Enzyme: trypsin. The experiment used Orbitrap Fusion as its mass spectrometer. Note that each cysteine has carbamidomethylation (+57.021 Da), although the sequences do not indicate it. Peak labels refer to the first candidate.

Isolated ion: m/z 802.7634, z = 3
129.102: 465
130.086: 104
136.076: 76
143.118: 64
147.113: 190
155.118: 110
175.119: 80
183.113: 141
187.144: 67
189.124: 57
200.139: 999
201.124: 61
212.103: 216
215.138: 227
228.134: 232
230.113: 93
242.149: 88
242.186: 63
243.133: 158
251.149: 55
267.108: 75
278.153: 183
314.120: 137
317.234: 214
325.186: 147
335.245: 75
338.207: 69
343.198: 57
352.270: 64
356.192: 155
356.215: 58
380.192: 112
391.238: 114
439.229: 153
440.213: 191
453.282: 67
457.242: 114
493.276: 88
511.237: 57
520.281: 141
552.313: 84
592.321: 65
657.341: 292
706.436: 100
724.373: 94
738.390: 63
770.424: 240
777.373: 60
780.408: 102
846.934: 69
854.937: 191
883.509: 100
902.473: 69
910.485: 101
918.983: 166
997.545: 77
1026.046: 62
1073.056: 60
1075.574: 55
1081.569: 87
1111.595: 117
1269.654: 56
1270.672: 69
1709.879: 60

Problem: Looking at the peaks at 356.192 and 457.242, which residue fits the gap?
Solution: The interval measures 101.050 and matches threonine (T), residue mass 101.048.

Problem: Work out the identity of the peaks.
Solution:
a2 200.139
y1-18 129.102
y5 657.341
y6 770.424
b2 228.134
int(TI) 215.138
int(PN) 212.103
y15^2 854.937
b4-17 440.213
y1 147.113
y2 278.153
y16^2 918.983
int(EI) 243.133
b3 356.192
b4-18 439.229
int(PNL) 325.186
y4 520.281
y9 1111.595
b4 457.242
y3 391.238
int(LHE) 380.192
y1-17 130.086
y16-17^2 910.485
y7 883.509
int(QT) 230.113
int(LLHE) 493.276
int(LQ) 242.149
y19-17^2 1081.569
b5-18 552.313
y8 997.545
int(HE) 267.108
int(TI-28) 187.144
int(IKPN) 453.282
int(IK) 242.186
y18^2 1026.046
int(LQT) 343.198
int(HEIM) 511.237
y11 1269.654
int(LH) 251.149

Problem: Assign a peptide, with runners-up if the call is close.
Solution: NLQTIKPNLDSANNLLHEIMK - firm

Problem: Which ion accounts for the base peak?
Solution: Ion: a2. m/z: 200.139. Corresponds to the first 2 residues (NL), charge 1+, minus CO.

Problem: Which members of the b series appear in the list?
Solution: b2, b3 and b4.